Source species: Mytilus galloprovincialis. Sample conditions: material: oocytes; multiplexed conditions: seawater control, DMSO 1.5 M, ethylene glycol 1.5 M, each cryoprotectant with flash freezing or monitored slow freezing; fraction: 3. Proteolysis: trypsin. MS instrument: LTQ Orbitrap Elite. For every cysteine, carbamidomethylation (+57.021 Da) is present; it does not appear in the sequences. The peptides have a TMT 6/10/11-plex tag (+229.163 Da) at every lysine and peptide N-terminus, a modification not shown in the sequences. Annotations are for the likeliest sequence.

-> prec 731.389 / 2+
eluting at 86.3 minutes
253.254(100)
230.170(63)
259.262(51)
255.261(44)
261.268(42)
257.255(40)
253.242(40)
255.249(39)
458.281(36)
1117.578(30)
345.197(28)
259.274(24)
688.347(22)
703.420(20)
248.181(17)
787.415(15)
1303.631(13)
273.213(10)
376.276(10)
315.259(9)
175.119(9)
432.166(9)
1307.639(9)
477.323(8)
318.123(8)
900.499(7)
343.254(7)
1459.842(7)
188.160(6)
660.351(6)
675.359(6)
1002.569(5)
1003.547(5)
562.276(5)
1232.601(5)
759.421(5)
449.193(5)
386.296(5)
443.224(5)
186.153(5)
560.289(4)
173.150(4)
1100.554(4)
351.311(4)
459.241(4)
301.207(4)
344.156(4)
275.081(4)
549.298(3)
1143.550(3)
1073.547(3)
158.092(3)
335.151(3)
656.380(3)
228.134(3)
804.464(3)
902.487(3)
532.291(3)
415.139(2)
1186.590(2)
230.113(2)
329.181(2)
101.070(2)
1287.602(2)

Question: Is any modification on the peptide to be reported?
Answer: No, there is none to report.

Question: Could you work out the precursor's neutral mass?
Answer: Mass (neutral) 1460.763 Da, computed as (m/z − 1.00728) × 2.

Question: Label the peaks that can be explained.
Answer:
y1 175.119
y5 675.359
y7 902.487
y10 1117.578
b1 345.197
b4 560.289
b5 688.347
b6 787.415
y1-NH3 158.092
y10-NH3 1100.554
a4 532.291
a5 660.351
a6 759.421
Q immonium 101.070
cleaved tag 230.170

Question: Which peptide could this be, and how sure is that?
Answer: DASGQVRQESR
Reliability: strong
Further peaks fit a co-eluting peptide: LDPTTPETK, 2+, precursor 730.42. Ions: y1 376.276, b2 458.281, y2 477.323, b4 656.380, y4 703.420, y5 804.464, y7 1002.569